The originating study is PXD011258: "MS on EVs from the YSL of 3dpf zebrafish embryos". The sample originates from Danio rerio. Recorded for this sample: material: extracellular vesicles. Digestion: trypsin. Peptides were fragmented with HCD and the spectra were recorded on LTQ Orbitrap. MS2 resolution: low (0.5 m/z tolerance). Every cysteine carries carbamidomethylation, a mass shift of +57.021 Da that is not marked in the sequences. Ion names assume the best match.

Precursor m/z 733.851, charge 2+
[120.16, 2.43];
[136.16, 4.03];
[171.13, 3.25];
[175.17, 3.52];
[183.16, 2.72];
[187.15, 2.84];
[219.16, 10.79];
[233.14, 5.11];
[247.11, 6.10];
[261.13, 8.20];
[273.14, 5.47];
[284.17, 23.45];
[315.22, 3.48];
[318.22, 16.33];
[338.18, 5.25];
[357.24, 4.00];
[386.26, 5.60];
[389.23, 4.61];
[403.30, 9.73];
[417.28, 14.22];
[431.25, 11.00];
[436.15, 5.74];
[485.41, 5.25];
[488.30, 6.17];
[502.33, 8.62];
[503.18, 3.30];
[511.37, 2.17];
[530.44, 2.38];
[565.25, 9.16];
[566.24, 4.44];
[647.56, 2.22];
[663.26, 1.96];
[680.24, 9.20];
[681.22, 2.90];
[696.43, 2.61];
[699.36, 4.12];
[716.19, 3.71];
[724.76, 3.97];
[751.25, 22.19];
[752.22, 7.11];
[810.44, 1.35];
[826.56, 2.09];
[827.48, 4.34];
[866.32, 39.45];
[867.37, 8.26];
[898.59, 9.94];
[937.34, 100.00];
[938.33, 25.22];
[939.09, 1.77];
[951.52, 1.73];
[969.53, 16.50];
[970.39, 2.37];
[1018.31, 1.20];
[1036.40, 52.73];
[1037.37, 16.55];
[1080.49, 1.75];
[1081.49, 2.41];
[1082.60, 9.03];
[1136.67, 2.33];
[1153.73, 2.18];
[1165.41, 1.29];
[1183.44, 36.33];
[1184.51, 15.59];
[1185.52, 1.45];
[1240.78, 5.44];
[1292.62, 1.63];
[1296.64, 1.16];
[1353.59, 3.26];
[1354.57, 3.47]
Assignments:
| m/z | ion |
|---|---|
| 937.34 | y8 |
| 1036.40 | y9 |
| 866.32 | y7 |
| 1183.44 | y10 |
| 938.33 | y8 iso1 |
| 284.17 | b3 |
| 751.25 | y6 |
| 1037.37 | y9 iso1 |
| 1184.51 | y10 iso1 |
| 431.25 | b4 |
| 403.30 | a4 |
| 680.24 | y5 |
| 565.25 | y4 |
| 502.33 | a5 |
| 867.37 | y7 iso1 |
| 752.22 | y6 iso1 |
| 436.15 | y3 |
| 566.24 | y4 iso1 |
| 699.36 | b7-NH3 |
| 724.76 | parent-H2O++ |
| 175.17 | y1 |
| 1354.57 | y12 iso1 |
| 1353.59 | y12 |
| 171.13 | b2 |
| 681.22 | y5 iso1 |
| 120.16 | imm F |
| 530.44 | b5 |
| 663.26 | y5-NH3 |
| 1292.62 | b12 |
ID: LGIFVADADETCR
Reliability: 99%
Calculated monoisotopic mass: 1465.6871 Da; Explained intensity: 69%; Source protein: Dolichyl-diphosphooligosaccharide--protein glycosyltransferase subunit 2 isoform X1 (rpn2, A0AC58GPH3); Measured neutral mass: 1465.687 Da